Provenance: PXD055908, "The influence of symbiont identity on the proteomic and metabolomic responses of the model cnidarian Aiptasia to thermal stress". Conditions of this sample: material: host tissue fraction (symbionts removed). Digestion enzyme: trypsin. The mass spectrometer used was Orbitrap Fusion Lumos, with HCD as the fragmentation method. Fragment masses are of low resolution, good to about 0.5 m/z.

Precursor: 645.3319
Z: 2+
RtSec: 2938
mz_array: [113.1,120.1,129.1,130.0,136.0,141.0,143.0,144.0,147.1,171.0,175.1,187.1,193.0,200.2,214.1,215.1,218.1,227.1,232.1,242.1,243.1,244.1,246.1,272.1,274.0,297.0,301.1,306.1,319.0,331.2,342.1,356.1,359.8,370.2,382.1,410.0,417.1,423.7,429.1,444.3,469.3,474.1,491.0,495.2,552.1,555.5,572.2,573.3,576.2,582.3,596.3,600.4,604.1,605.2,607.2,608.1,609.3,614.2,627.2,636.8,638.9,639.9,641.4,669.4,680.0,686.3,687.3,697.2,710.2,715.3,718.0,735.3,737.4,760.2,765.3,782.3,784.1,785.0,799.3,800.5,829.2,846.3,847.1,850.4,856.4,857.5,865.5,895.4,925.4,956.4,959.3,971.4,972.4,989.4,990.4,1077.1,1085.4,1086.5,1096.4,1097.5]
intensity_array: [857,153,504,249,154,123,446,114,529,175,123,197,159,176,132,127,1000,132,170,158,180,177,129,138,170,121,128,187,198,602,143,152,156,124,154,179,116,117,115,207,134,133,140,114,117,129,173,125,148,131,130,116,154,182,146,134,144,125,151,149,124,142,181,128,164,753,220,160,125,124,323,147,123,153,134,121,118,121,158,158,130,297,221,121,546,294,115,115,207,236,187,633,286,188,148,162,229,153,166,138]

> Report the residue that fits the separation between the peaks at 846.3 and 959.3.
The distance between the peaks is 113.0, which fits the residue mass of leucine or isoleucine (L/I), 113.1.

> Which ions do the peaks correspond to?
147.1 = y1 +K, 218.1 = y2 +A, 331.2 = y3 +I, 444.3 = y4 +I, 572.2 = y5 +Q, 686.3 = y6 +N, 799.3 = y7 +L, 856.4 = y8 +G, 971.4 = y9 +D, 1085.4 = y10 +N, 319.0 = b2 +[+57.0215]-M[+15.9949]N, 604.1 = b5 +DGL, 846.3 = b7 +NQ, 959.3 = b8 +I, 129.1 = y1-H2O, 669.4 = y6-NH3, 301.1 = b2-H2O, 417.1 = b3-NH3, 474.1 = b4-NH3, 829.2 = b7-NH3, 687.3 = y6 isotope, 857.5 = y8 isotope, 972.4 = y9 isotope, 1086.5 = y10 isotope

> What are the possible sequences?
[+57.0215]-M[+15.9949]NDGLNQIIAK - 0.90

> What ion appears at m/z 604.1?
At m/z 604.1 the ion is b5, which denotes the first 5 residues (MNDGL), charge 1+.

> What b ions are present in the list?
b2, b5, b7 and b8.

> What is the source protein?
Uncharacterized protein (A0A913WWE5), residues 995 to 1005.